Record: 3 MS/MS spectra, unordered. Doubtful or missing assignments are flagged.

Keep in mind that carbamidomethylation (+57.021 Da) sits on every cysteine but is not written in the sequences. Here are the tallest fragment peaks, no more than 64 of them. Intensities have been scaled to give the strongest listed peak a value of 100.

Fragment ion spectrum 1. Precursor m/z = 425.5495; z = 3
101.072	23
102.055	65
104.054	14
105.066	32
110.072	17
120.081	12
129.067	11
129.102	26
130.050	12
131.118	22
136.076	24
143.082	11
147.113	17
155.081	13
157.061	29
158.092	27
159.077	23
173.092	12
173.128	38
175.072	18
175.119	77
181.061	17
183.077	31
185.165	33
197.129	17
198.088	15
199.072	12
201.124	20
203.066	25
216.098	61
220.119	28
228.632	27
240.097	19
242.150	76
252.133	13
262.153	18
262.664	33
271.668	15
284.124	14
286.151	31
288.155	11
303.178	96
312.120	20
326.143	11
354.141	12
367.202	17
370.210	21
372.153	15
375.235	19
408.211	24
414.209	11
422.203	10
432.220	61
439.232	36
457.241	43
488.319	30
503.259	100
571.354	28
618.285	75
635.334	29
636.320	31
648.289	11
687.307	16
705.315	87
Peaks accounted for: 175.119 = y1 +R | 303.178 = y2 +Q | 432.220 = y3 +E | 503.259 = y4 +A | 252.133 = y4(2+) | 618.285 = y5 +D | 705.315 = y6 +S | 242.150 = b2 +LQ | 370.210 = b3 +Q | 457.241 = b4 +S | 158.092 = y1-NH3 | 286.151 = y2-NH3 | 414.209 = y3-H2O | 687.307 = y6-H2O | 439.232 = b4-H2O | 173.128 = internal-SI-CO | 175.072 = internal-SD-CO | 198.088 = internal-QS-H2O | 201.124 = internal-SI | 203.066 = internal-SD | 216.098 = internal-QS | 288.155 = internal-SIS | 101.072 = immonium Q | 102.055 = immonium E
Top candidate: LQQSISDAEQR
Confidence: secure
Precursor error: +0.3 ppm | Species: Homo sapiens | Precursor neutral mass: 1273.627 Da | Cleavage: one end was not made by the enzyme

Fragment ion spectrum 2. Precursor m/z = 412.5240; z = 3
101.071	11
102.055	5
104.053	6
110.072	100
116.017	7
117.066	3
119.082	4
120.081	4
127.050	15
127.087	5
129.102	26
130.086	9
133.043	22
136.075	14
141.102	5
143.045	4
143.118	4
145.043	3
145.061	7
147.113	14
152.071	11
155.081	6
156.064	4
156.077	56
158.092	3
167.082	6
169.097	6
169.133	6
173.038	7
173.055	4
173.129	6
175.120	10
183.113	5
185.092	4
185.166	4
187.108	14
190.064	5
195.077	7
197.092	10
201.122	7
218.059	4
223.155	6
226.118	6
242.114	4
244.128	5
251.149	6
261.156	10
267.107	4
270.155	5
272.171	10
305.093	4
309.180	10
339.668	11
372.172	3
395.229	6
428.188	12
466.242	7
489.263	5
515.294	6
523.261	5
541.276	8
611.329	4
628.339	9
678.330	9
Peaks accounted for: 156.077 = y1 +H | 428.188 = y4 +SGQ | 541.276 = y5 +I | 678.330 = y6 +H | 339.668 = y6(2+) | 466.242 = y9(2+) +GPV | 218.059 = b2 +CG | 305.093 = b3 +S | 267.107 = y2-NH3 | 523.261 = y5-H2O | 133.043 = a1 | 190.064 = a2 | 117.066 = internal-GS-CO | 127.050 = internal-GS-H2O | 127.087 = internal-GP-CO | 145.061 = internal-GS | 155.081 = internal-GP | 173.129 = internal-IS-CO | 183.113 = internal-IS-H2O | 201.122 = internal-IS | 223.155 = internal-HI-CO | 242.114 = internal-SGP | 251.149 = internal-HI | 101.071 = immonium Q | 110.072 = immonium H
Top candidate: CGSGPVHISGQH
Confidence: secure
Precursor error: -0.9 ppm | Species: Homo sapiens | Precursor neutral mass: 1234.550 Da | Cleavage: one end was not made by the enzyme

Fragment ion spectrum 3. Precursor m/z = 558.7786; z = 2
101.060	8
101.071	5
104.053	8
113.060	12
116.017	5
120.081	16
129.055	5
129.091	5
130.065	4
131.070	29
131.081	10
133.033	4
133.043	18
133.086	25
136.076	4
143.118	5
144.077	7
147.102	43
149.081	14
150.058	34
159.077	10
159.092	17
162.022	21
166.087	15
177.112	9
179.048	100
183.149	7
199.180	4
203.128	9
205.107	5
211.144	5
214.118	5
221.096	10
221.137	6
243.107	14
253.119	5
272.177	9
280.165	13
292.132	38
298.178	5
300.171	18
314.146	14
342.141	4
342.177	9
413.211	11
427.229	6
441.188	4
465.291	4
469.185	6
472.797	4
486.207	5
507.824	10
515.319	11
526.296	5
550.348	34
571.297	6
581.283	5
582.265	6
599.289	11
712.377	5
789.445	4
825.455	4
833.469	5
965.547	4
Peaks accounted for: 150.058 = y1 +M | 221.096 = y2 +A | 243.107 = b2 +QN | 486.207 = b4 +GW | 599.289 = b5 +L | 469.185 = b4-NH3 | 581.283 = b5-H2O | 582.265 = b5-NH3 | 101.071 = a1 | 571.297 = a5 | 104.053 = immonium M | 159.092 = immonium W
Top candidate: QNGWLPISAM
Confidence: favoured
Precursor neutral mass: 1115.543 Da

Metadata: Sample source (organism): Homo sapiens. The study asks which human colorectal cancer cell surface receptor binds the Fusobacterium nucleatum adhesin RadD. Biotinylated membrane proteins from wild type or radD-deleted F. nucleatum were immobilised on streptavidin resin as bait and incubated with HCT116 cell membrane proteins. The bound proteins were then identified by mass spectrometry. Experimental condition: strain: HCT116 (prey membrane proteins); material: streptavidin pull-down eluate; genotype: wild type F. nucleatum bait; treatment: bait: biotinylated F. nucleatum membrane proteins. Proteins were cut into peptides with trypsin. Instrument used: Q Exactive HF. Fragmentation used: HCD.